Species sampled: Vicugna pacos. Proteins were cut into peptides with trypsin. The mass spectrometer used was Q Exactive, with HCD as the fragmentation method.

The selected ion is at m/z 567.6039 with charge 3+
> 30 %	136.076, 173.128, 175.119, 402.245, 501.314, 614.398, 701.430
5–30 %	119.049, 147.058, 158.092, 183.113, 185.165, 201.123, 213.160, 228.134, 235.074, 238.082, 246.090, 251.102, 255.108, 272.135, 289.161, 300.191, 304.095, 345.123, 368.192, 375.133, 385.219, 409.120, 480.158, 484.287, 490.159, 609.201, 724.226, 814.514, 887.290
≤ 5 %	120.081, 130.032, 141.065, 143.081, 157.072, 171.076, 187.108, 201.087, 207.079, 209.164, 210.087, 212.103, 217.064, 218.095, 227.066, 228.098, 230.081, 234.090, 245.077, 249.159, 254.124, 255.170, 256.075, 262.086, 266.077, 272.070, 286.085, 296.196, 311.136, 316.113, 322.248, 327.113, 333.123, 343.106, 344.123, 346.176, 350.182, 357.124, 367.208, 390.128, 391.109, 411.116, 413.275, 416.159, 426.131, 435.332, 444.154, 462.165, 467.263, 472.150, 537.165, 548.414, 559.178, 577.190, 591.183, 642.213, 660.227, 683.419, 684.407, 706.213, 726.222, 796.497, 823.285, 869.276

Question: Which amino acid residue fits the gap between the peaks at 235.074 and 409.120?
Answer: The gap is 174.046, which matches cysteine (C) with propionamide, residue mass 174.046.

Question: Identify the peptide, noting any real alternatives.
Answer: M(ox)SC(pam)AEDYLSLVLNR
ID confidence: probable

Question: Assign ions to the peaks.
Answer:
immonium Y 136.076
y1-NH3 158.092
b2-CH4SO 171.076
internal-LS-CO 173.128
y1 175.119
internal-LS-H2O 183.113
internal-LV-CO 185.165
internal-AE 201.087
internal-LS 201.123
a2 207.079
internal-LV 213.160
b2-H2O 217.064
internal-C(pam)A-CO 218.095
internal-ED-H2O 227.066
internal-LN 228.134
internal-SC(pam)-CO 234.090
b2 235.074
internal-ED 245.077
internal-C(pam)A 246.090
internal-SC(pam) 262.086
y2-NH3 272.135
y2 289.161
internal-SLV 300.191
internal-AED 316.113
internal-SC(pam)A 333.123
b3-CH4SO 345.123
internal-C(pam)AE-H2O 357.124
internal-C(pam)AE 375.133
y3-NH3 385.219
b3-H2O 391.109
y3 402.245
b3 409.120
internal-LSLV 413.275
b4-CH4SO 416.159
internal-SC(pam)AE 462.165
b4 480.158
y4-NH3 484.287
internal-C(pam)AED 490.159
y4 501.314
b5-H2O 591.183
b5 609.201
y5 614.398
b6-CH4SO 660.227
y6-H2O 683.419
y6-NH3 684.407
y6 701.430
b6-H2O 706.213
b6 724.226
y7-H2O 796.497
y7 814.514
b7-H2O 869.276
b7 887.290

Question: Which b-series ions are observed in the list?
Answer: b2, b3, b4, b5, b6 and b7.

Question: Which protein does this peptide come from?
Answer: Albumin (ALB, A0A6I9IHM8), residues 469 to 482.

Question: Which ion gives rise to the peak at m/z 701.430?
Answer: m/z 701.430: y6, the last 6 residues (SLVLNR), charge 1+.